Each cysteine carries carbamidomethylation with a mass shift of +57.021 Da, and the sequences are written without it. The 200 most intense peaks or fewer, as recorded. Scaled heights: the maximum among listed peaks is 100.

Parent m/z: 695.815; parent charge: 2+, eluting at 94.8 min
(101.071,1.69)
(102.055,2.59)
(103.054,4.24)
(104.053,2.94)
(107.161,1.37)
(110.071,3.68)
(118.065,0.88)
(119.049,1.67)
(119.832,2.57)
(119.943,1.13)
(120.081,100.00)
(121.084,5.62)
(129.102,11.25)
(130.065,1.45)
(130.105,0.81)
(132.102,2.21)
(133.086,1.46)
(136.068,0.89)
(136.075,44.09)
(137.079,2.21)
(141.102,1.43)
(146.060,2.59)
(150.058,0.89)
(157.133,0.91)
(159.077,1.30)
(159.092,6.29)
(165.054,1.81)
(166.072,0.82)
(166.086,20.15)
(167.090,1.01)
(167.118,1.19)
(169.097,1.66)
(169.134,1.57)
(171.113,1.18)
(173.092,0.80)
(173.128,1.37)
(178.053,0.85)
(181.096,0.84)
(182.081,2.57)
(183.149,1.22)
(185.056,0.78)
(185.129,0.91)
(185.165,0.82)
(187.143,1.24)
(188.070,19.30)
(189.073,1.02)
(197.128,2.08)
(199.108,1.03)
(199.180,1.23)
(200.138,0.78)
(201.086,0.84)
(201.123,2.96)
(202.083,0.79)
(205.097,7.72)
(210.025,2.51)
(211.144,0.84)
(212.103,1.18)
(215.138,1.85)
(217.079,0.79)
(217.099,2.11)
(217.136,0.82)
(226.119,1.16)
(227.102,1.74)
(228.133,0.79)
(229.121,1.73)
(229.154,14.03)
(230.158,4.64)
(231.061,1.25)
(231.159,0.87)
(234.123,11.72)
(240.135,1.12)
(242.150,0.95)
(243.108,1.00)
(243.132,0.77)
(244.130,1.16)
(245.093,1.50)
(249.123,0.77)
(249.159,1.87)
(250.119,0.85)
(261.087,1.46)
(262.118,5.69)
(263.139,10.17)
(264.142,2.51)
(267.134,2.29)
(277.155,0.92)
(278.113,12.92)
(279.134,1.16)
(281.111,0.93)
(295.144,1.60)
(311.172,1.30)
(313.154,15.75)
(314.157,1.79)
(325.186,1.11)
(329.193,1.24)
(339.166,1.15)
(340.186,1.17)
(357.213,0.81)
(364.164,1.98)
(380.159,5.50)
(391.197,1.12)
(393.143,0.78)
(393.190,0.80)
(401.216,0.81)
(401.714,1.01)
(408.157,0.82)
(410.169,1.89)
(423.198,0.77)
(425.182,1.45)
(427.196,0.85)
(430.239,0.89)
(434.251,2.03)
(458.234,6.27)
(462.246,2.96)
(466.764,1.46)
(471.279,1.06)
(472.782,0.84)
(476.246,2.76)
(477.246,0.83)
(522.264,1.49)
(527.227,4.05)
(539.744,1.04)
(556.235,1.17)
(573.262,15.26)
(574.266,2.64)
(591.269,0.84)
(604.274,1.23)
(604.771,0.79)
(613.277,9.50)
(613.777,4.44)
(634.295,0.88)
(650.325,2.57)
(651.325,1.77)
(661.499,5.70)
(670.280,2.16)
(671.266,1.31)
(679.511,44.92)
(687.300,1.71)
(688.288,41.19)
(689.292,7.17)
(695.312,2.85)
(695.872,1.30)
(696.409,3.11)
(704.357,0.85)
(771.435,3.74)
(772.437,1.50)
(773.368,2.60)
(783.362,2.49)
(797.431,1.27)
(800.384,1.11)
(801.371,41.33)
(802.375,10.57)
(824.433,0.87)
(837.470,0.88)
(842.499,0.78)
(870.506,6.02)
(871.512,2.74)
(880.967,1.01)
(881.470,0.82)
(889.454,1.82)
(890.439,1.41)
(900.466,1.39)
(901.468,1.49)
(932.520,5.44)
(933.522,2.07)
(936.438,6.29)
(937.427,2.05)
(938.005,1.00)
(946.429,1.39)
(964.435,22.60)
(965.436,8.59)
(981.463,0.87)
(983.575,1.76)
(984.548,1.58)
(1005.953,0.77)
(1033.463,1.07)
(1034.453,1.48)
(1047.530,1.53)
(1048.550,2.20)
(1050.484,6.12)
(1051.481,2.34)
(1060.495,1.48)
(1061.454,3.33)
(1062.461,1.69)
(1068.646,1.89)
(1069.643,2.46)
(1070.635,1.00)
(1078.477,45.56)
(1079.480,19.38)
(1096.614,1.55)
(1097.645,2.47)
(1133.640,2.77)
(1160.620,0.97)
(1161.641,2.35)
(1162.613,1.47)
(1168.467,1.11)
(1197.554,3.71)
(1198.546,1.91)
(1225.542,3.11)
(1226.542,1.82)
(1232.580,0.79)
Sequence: RATEN(deam)DIYNFF (0.99)
Theoretical neutral mass: 1389.6201 Da
Backbone bonds with an ion: 8 of 10
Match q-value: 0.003
Interpreted peaks: y(1)+ at 166.086 | y(2)+ at 313.154 | y(3)+ at 427.196 | b(3)+ at 329.193 | b(4)+ at 458.234 | b(5)+ at 573.262 | b(6)+ at 688.288 | b(7)+ at 801.371 | b(8)+ at 964.435 | b(9)+ at 1078.477 | b(9)++ at 539.744 | b(10)+ at 1225.542 | b(10)++ at 613.277 | y(2)-H2O+ at 295.144 | y(3)-NH3+ at 410.169 | b(5)-NH3+ at 556.235 | b(6)-H2O+ at 670.280 | b(6)-NH3+ at 671.266 | b(7)-H2O+ at 783.362 | b(8)-H2O+ at 946.429 | b(9)-NH3+ at 1061.454 | b(10)-H2O++ at 604.274 | a(4)+ at 430.239 | a(8)+ at 936.438 | a(9)+ at 1050.484 | a(10)+ at 1197.554 | precursor-NH3++ at 687.300 | int AT at 173.092 | int N(deam)D at 231.061 | int NF-CO at 234.123 | int IY-CO at 249.159 | int YN-CO at 250.119 | int NF at 262.118 | int IY at 277.155 | int YN at 278.113 | int IYN at 391.197 | int YNF at 425.182 | E immonium at 102.055 | F immonium at 120.081 | Y immonium at 136.075 | F immonium 13C at 121.084 | Y immonium 13C at 137.079 | y(1)+ 13C at 167.090 | y(2)+ 13C at 314.157 | b(5)+ 13C at 574.266 | b(10)-H2O++ 13C at 604.771 | b(10)++ 13C at 613.777 | b(6)+ 13C at 689.292 | b(7)+ 13C at 802.375 | b(8)+ 13C at 965.436 | a(9)+ 13C at 1051.481 | b(9)-NH3+ 13C at 1062.461 | b(9)+ 13C at 1079.480 | b(10)+ 13C at 1226.542

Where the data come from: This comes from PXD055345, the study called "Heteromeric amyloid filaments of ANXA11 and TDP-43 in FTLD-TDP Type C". Organism of origin: Homo sapiens. Sample conditions: material: prefrontal cortex, sarkosyl-insoluble filament extract; clinical group: FTLD-TDP type C; extract: sarkosyl-insoluble, chymotrypsin digest; fraction: 2. The proteins had been digested by chymotrypsin. Instrument used: Q Exactive Plus. Fragmentation used: HCD.